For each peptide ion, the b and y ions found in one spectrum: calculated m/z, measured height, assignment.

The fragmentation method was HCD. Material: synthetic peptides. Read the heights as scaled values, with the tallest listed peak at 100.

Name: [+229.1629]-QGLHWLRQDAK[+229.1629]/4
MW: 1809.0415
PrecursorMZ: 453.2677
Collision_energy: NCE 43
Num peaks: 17
333.200 10 b4++
358.229 40 b1
376.276 20 y1
415.250 100 b2
423.753 5 y5++
426.240 4 b5++
428.245 1 y8+++
447.313 25 y2
480.295 18 y6++
482.782 2 b6++
528.334 41 b3
562.340 7 y3
573.335 27 y7++
641.865 4 y8++
665.393 7 b4
682.375 2 b9++
690.398 5 y4

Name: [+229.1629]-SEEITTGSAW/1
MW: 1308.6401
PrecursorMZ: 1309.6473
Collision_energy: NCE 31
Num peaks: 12
205.097 1 y1
276.134 1 y2
317.202 9 b1
446.245 22 b2
575.287 100 b3
622.283 1 y6
688.371 69 b4
789.419 49 b5
890.467 26 b6
947.488 27 b7
1034.520 43 b8
1105.557 22 b9

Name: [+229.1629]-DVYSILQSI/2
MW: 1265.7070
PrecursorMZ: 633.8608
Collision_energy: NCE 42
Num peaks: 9
132.102 13 y1
219.134 14 y2
345.197 22 b1
347.193 2 y3
444.266 28 b2
607.329 39 b3
694.361 100 b4
807.445 34 b5
920.529 8 b6

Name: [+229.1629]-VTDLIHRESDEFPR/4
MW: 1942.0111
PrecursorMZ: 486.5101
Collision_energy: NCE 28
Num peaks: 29
175.119 4 y1
210.124 1 y3++
272.172 11 y2
329.239 3 b1
355.552 1 b7+++
391.520 22 y9+++
398.566 2 b8+++
419.240 9 y3
427.577 1 b9+++
429.214 10 y10+++
430.286 2 b2
454.774 2 b6++
465.919 15 b10+++
466.909 18 y11+++
505.251 1 y12+++
508.933 7 b11+++
518.246 13 y8++
545.313 53 b3
548.283 10 y4
557.956 1 b12+++
586.776 100 y9++
597.346 2 b8++
643.318 25 y10++
658.397 34 b4
698.375 2 b10++
699.860 2 y11++
757.373 1 y12++
762.896 6 b11++
771.481 5 b5

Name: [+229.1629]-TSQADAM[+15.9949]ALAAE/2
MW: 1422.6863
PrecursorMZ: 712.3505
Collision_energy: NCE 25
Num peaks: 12
148.060 50 y1
219.098 57 y2
290.135 36 y3
403.219 14 y4
474.256 7 y5
617.346 14 b4
732.373 29 b5
803.410 43 b6
950.445 29 b7
1021.482 100 b8
1134.566 43 b9
1205.603 14 b10

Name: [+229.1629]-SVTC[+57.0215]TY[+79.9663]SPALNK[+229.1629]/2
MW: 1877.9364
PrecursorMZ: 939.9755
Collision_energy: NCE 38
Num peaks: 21
317.202 100 b1
376.276 81 y1
416.271 87 b2
490.319 88 y2
517.318 58 b3
603.403 56 y3
674.440 12 y4
677.349 31 b4
771.493 100 y5
778.397 31 b5
858.525 44 y6
1101.554 8 y7
1108.458 19 b7
1202.602 10 y8
1205.511 2 b8
1276.548 12 b9
1362.633 6 y9
1389.632 9 b10
1463.680 13 y10
1503.675 6 b11
1562.749 4 y11

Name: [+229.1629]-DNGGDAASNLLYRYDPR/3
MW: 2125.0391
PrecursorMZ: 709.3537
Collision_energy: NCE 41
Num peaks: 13
175.119 40 y1
272.172 100 y2
345.197 8 b1
459.240 2 b2
573.283 3 b4
688.310 12 b5
759.347 5 b6
788.899 1 b13++
830.384 3 b7
927.945 3 b15++
1031.459 4 b9
1095.595 1 y8
1144.543 1 b10

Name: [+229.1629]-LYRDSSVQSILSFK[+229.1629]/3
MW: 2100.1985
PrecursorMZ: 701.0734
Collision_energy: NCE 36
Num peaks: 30
331.713 3 b3++
343.254 23 b1
376.276 67 y1
389.226 17 b4++
476.258 4 b6++
506.318 4 b2
523.344 36 y2
525.793 10 b7++
589.822 46 b8++
610.376 100 y3
633.338 76 b9++
689.880 38 b10++
723.460 77 y4
746.422 25 b11++
777.446 4 b4
789.938 12 b12++
836.544 12 y5
863.472 4 b13++
864.478 4 b5
879.983 4 y13++
923.576 21 y6
951.510 4 b6
1050.578 8 b7
1051.635 9 y7
1178.637 6 b8
1265.669 13 b9
1324.767 3 y10
1378.753 5 b10
1491.837 2 b11
1578.869 2 b12

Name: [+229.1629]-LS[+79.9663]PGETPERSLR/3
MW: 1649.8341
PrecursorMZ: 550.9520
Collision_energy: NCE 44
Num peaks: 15
175.119 100 y1
266.172 19 y4++
288.203 11 y2
343.254 37 b1
375.235 27 y3
379.219 20 y6++
429.743 40 y7++
510.253 8 b2
522.775 4 y9++
531.336 7 y4
571.302 32 y10++
664.327 5 b4
757.432 6 y6
793.369 3 b5
858.479 3 y7

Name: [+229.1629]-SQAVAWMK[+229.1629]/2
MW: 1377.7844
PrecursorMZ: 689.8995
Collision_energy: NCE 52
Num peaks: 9
317.202 72 b1
376.276 24 y1
445.261 100 b2
507.316 12 y2
516.298 79 b3
615.366 30 b4
686.403 10 b5
693.396 3 y3
764.433 2 y4

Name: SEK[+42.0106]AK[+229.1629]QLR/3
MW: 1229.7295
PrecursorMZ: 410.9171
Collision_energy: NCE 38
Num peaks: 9
175.119 40 y1
217.082 11 b2
288.203 10 y2
387.187 7 b3
387.263 39 y4++
416.262 12 y3
422.782 100 y5++
507.835 74 y6++
572.356 10 y7++

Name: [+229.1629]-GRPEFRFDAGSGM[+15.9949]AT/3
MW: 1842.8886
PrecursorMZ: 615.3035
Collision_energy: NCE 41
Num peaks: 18
120.066 77 y1
191.103 25 y2
222.150 16 b2++
270.676 2 b3++
287.192 7 b1
335.198 10 b4++
338.138 2 y3
408.732 4 b5++
443.293 17 b2
486.782 11 b6++
617.830 59 b8++
653.349 8 b9++
669.388 16 b4
681.859 15 b10++
725.375 24 b11++
753.886 100 b12++
816.457 5 b5
827.404 3 b13++

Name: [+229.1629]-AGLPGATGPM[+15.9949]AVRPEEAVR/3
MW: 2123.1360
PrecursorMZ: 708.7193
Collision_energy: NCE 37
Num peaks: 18
175.119 75 y1
301.207 25 b1
345.224 30 y3
358.229 50 b2
471.313 100 b3
474.267 25 y4
478.270 5 y8++
513.788 10 y9++
625.387 25 b5
696.424 30 b6
700.362 50 y6
797.472 20 b7
827.422 15 y16++
854.493 30 b8
890.467 10 b16++
912.475 5 y18++
925.985 5 b17++
975.519 5 b18++